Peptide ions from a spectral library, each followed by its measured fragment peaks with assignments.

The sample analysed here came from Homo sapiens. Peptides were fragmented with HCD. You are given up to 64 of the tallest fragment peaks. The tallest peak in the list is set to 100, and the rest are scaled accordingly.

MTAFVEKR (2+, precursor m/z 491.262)
<peaks>
749.4273 / 100 <y6>
678.3914 / 57 <y5>
850.4748 / 50 <y7>
531.3232 / 40 <y4>
160.0786 / 40
205.0999 / 31 <a2>
303.2128 / 30 <y2>
286.1209 / 25 <b3-18>
425.7408 / 24 <y7(2+)>
215.0842 / 23 <b2-18>
375.2175 / 21 <y6(2+)>
233.0946 / 21 <b2>
432.2549 / 19 <y3>
175.1184 / 18 <y1>
339.6990 / 15 <y5(2+)>
765.3778 / 14
143.0811 / 10
482.2561 / 8 <parent-18(2+)>
120.0806 / 8 <imm(F)>
304.1313 / 7 <b3>
191.0843 / 6
191.1171 / 6 <int. AF-28>
173.0915 / 5 <int. TA>
145.0968 / 5 <int. TA-28>
860.4597 / 5
423.2041 / 5 <a4>
430.7328 / 4
112.0756 / 4
219.1123 / 4 <int. AF>
320.1593 / 4 <int. TAF>
611.2767 / 4
416.7362 / 3 <y7-18(2+)>
732.4012 / 3 <y6-17>
129.1020 / 3
710.3429 / 3
451.1991 / 3 <b4>
451.7304 / 3
832.4640 / 3 <y7-18>
240.1336 / 2
266.1652 / 2 <y4(2+)>
415.2289 / 2 <y3-17>
866.4302 / 2
286.1866 / 2 <y2-17>
219.1476 / 2 <int. FV-28>
187.0893 / 2
143.1174 / 2
219.0795 / 2
661.3710 / 2 <y5-17>
278.1521 / 2
171.1121 / 2
159.0945 / 2
419.2265 / 1 <int. TAFV>
809.4138 / 1
171.1483 / 1
318.1796 / 1 <int. AFV>
270.1804 / 1
448.2665 / 1
157.0969 / 1
147.1122 / 1
577.2978 / 1
806.4462 / 1
155.0808 / 1 <int. TA-18>
247.1432 / 1 <int. FV>
514.2952 / 1 <y4-17>
</peaks>
Estimated probability: 99%

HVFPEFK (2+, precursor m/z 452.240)
<peaks>
110.0720 / 100 <imm(H)>
209.1405 / 97 <a2>
237.1354 / 86 <b2>
294.1824 / 85 <y2>
667.3471 / 71 <y5>
129.1029 / 66 <y1-18>
366.1940 / 61 <b3-18>
520.2788 / 56 <y4>
147.1134 / 54 <y1>
120.0814 / 50 <imm(F)>
374.1718 / 45 <int. FPE>
384.2029 / 41 <b3>
610.2986 / 37 <b5>
130.0870 / 36 <y1-17>
689.3778 / 30
185.1655 / 28
766.4174 / 27 <y6>
227.1023 / 21 <int. PE>
164.1187 / 14
245.1293 / 14 <int. FP>
136.0760 / 14
688.3785 / 13
788.4440 / 13
159.0655 / 13
248.1611 / 12
233.0785 / 12
582.3069 / 12 <a5>
405.2151 / 11 <y3-18>
412.2267 / 11
493.2430 / 11
138.0666 / 11
649.3375 / 7 <y5-18>
213.1600 / 7
442.3037 / 6
628.2986 / 6
277.1532 / 5 <y2-17>
197.1296 / 5
276.1733 / 5 <y2-18>
393.2212 / 5
729.3779 / 5
110.0653 / 5
513.3441 / 5
411.2216 / 5
258.1452 / 4
217.1341 / 4 <int. FP-28>
246.1828 / 4
241.0713 / 4
407.4854 / 4
175.1197 / 4
789.4585 / 4
356.1602 / 3 <int. FPE-18>
445.2459 / 3
294.1494 / 3
423.2307 / 3
454.9746 / 3
346.1783 / 3
272.0542 / 3
365.0206 / 3
399.1491 / 3
192.1130 / 3
201.1239 / 3
228.1347 / 3
388.9756 / 3
230.1509 / 3
</peaks>
Estimated probability: 99%

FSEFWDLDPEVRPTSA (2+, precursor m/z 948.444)
<peaks>
856.4529 / 100 <y8>
1199.5892 / 31 <y11>
971.4797 / 29 <y9>
120.0811 / 27 <imm(F)>
364.1508 / 23 <b3>
1385.6703 / 22 <y12>
346.1399 / 20 <b3-18>
1084.5619 / 18 <y10>
531.2903 / 15 <y5>
630.3573 / 13 <y6>
159.0916 / 12 <imm(W)>
147.1129 / 11
217.0977 / 11 <b2-18>
235.1080 / 10 <b2>
129.1024 / 10
511.2181 / 9 <b4>
136.0757 / 9
449.1824 / 7 <int. FWD>
110.0716 / 7
483.2191 / 6
851.9393 / 6
697.2973 / 6 <b5>
130.0865 / 6
1532.7244 / 6 <y13>
334.1550 / 5 <int. FW>
851.6915 / 5
207.1118 / 5 <a2>
669.3035 / 5 <a5>
101.0714 / 5
967.6140 / 5
302.1132 / 5 <int. WD>
249.1232 / 5 <int. EF-28>
277.1184 / 5 <int. EF>
375.1843 / 5 <y4>
102.0552 / 4 <imm(E)>
269.1254 / 4
812.3243 / 4 <b6>
306.1610 / 4 <int. FW-28>
530.2236 / 4 <int. WDLD>
482.2710 / 4 <int. PEVR>
862.4879 / 4
185.1653 / 4
1040.4382 / 4 <b8>
1467.6388 / 3
201.1237 / 3
244.1661 / 3
1209.5582 / 3
199.0721 / 3
183.1497 / 3
679.2878 / 3 <b5-18>
429.2083 / 3
1208.5415 / 3
227.1033 / 3 <int. PE>
199.1075 / 3 <int. PT>
925.4136 / 3 <b7>
960.4390 / 3
173.1289 / 3
215.1400 / 3
968.5995 / 3
913.9817 / 3
1336.6212 / 3
652.2791 / 3
169.0976 / 3
1521.6787 / 3
</peaks>
Estimated probability: 99%

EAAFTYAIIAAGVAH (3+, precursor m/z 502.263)
<peaks>
156.0765 / 100 <y1>
525.2772 / 76 <y6>
227.1136 / 71 <y2>
454.2395 / 57 <y5>
383.2030 / 42 <y4>
638.3631 / 40 <y7>
120.0808 / 35 <imm(F)>
736.3287 / 33 <b7-18>
484.2186 / 29
110.0714 / 24 <imm(H)>
647.2811 / 23
136.0756 / 19 <imm(Y)>
665.2920 / 18 <b6-18>
299.0613 / 17
754.3385 / 17 <b7>
209.1030 / 14 <y2-18>
299.1708 / 14 <int. AAGV>
336.1548 / 13 <int. TYA>
157.1333 / 12 <int. AI-28>
185.1281 / 11 <int. AI>
235.1074 / 10 <int. YA>
370.2076 / 10
589.2622 / 10
683.3029 / 10 <b6>
237.1233 / 10 <int. TY-28>
271.1763 / 10
849.4121 / 10 <b8-18>
373.1850 / 9
265.1180 / 9 <int. TY>
518.2217 / 8
199.1800 / 8
751.4514 / 8 <y8>
302.1500 / 8
228.1357 / 8 <int. AGV>
326.1815 / 8 <y3>
536.2454 / 8
201.0866 / 8 <b2>
173.0917 / 8 <a2>
342.2140 / 7
867.4200 / 7 <b8>
401.1820 / 7 <b4-18>
129.1023 / 7
607.2764 / 7
415.0366 / 6
718.3184 / 6
483.2230 / 6 <int. AFTY>
507.2665 / 6
272.1233 / 6 <b3>
200.1026 / 6 <int. AAG>
483.2934 / 5
155.0814 / 5
231.1132 / 5 <int. FT-18>
554.2586 / 5
436.2309 / 5
249.1228 / 5 <int. FT>
822.4952 / 5
143.0813 / 5 <int. AA>
465.2102 / 4
702.3444 / 4
449.2403 / 4 <int. TYAI>
619.2834 / 4
115.0866 / 4 <int. AA-28>
183.0758 / 4 <b2-18>
625.2953 / 4
</peaks>
Estimated probability: 99%

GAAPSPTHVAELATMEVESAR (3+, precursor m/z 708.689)
<peaks>
690.3431 / 100 <y6>
561.2998 / 80 <y5>
922.4306 / 61 <y8>
462.2310 / 56 <y4>
821.3837 / 49 <y7>
333.1883 / 44 <y3>
155.0817 / 24 <int. AT-18>
819.4039 / 23
1018.4960 / 20 <b11>
993.4717 / 18 <y9>
672.3325 / 16 <y6-18>
200.1034 / 15 <b3>
175.1191 / 14 <y1>
157.0976 / 14 <int. PS-28>
129.0661 / 14 <b2>
619.3195 / 12 <int. PSPTHV>
246.1565 / 11 <y2>
1202.6187 / 11 <b13>
233.0956 / 11 <int. TM>
185.0922 / 10 <int. PS>
975.4586 / 10
205.1008 / 9 <int. TM-28>
1003.5237 / 9
890.4396 / 9
261.0912 / 8 <int. ME>
520.2551 / 7 <int. PSPTH>
932.4876 / 7
1131.5718 / 7 <b12>
314.1709 / 7 <int. AEL>
596.3517 / 6
268.1661 / 6
1088.5472 / 6 <y10-18>
635.3147 / 5 <int. PTHVAE>
566.2905 / 5 <b12(2+)>
362.1384 / 5 <int. TME>
127.0866 / 5
818.4161 / 5 <b9>
1106.5618 / 4 <y10>
435.2366 / 4 <int. PTHV>
444.2209 / 4 <y4-18>
445.2146 / 4
761.3920 / 4
836.4277 / 4
643.3298 / 4 <b14-18(2+)>
954.4783 / 4 <y18-18(2+) isotope>
530.7747 / 4
914.4614 / 4
1304.6622 / 4
748.3994 / 4
1086.5593 / 4
1217.5902 / 3 <y11-18>
366.1768 / 3 <b5-18>
1235.5938 / 3 <y11>
1288.6351 / 3
889.4533 / 3 <b10>
1303.6479 / 3
433.1775 / 3 <int. ATME>
808.4924 / 2
502.2571 / 2
1306.6620 / 2
466.7462 / 2
167.0814 / 2 <int. PS-18>
173.0921 / 2 <int. AT>
953.9716 / 2 <y18-18(2+)>
</peaks>
Estimated probability: 90%